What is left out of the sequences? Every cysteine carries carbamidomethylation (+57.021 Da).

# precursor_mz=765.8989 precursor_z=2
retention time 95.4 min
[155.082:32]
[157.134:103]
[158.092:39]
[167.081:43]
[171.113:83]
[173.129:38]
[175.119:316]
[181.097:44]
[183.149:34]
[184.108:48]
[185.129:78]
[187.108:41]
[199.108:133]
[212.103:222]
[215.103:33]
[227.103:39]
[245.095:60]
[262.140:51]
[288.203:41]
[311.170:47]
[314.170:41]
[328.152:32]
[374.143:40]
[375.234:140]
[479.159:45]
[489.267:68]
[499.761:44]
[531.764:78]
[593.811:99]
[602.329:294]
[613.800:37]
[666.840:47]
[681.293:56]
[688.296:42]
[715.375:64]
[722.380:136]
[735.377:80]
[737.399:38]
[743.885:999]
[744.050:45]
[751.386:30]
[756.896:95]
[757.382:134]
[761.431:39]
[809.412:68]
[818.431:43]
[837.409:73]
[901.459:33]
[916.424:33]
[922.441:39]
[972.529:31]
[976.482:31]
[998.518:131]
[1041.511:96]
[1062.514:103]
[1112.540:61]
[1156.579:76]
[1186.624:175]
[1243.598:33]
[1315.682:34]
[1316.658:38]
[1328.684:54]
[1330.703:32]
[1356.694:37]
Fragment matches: y1 +R at 175.119; y2 +L at 288.203; y3 +S at 375.234; y6 +AFE at 722.380; y7 +D at 837.409; y10++ +PIR at 602.329; y11++ +E at 666.840; y12++ +P at 715.375; b2 +TP at 199.108; b3 +E at 328.152; b7 at 809.412; b10 +AFE at 1156.579; b11 +S at 1243.598; b12 +L at 1356.694; y1-NH3 at 158.092; y8-NH3 at 976.482; y10-NH3 at 1186.624; y10-NH3++ at 593.811; y11-NH3 at 1315.682; b2-H2O at 181.097; a2 at 171.113; a12 at 1328.684; p-H2O++ at 756.896; p-NH3++ at 757.382; internal-PE at 227.103
Likeliest peptide: TPEPIRDAFESLR (confidence 0.99)
Molecular formula: C67H107N19O22
Monoisotopic mass: 1529.7838 Da
Precursor mass error: -0.4 ppm
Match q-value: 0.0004
Peptide ends: one end was not made by the enzyme

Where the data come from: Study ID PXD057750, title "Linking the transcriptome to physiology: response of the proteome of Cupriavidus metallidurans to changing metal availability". The material is from Cupriavidus metallidurans CH34. Sample conditions: medium: Tris-buffered mineral salt medium with sodium gluconate. The digest was prepared with trypsin. Fragment spectra were generated by HCD and measured on Orbitrap Exploris 480.